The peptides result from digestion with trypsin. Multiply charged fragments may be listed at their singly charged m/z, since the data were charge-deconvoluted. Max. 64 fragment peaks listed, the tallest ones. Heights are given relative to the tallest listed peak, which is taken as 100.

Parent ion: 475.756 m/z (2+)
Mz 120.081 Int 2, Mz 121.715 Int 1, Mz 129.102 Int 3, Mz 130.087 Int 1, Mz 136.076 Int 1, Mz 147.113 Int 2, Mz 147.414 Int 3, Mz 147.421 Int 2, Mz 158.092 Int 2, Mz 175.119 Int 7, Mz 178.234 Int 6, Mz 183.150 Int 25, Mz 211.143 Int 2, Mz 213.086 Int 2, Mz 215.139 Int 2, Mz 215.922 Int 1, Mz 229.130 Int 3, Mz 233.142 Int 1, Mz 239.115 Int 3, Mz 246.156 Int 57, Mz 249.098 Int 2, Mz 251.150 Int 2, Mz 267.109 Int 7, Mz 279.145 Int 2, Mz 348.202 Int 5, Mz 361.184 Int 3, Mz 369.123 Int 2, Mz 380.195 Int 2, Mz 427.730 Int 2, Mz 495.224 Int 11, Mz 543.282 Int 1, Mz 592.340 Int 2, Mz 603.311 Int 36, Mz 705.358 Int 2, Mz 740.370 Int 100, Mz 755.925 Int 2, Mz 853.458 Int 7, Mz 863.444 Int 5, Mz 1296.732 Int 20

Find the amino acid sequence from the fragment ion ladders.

The precursor ion at m/z 475.756 carries charge 2+, so its neutral mass is 949.497 Da.

With water plus a proton (19.018) as the starting point, the y ladder from the C-terminus reads:
y1 175.119: +156.101 = R
y2 246.156: +71.037 = A
y3 361.184: +115.028 = D
y5 603.311: +242.127 = a gap that could be E + L/I, or K + N
y6 740.370: +137.059 = H
y7 853.458: +113.088 = L/I
MH+ exceeds the last y ion by 97.05, corresponding to P

b-ion series, N-terminus onward, starting at 1.007 (a proton):
b2 211.143: +210.136 = a gap that could be L/I + P
b3 348.202: +137.059 = H
b(n) 705.358: +357.156 = an unassigned stretch
End of the b ladder to MH+ - H2O: 227.14 = a gap that could be A + R, or L/I + N, or Q + V

Combined: PLH(242.127 Da)DAR. These steps give only the mass of each gap. L = Leu or Ile.

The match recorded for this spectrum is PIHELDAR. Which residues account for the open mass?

242.127: EL, 242.127 by calculation
The peptide's calculated mass is 949.498 Da.

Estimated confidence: 99%
Labelled peaks: 175.119 (y1+ +R), 246.156 (y2+ +A), 361.184 (y3+ +D), 603.311 (y5+ +EL), 740.370 (y6+ +H), 853.458 (y7+ +I), 211.143 (b2+ +PI), 348.202 (b3+ +H), 705.358 (b6+ +ELD), 158.092 (y1-NH3+), 229.130 (y2-NH3+), 183.150 (a2+), 239.115 (int. HE-CO), 249.098 (int. HE-H2O), 251.150 (int. IH), 267.109 (int. HE), 380.195 (int. IHE), 495.224 (int. HELD)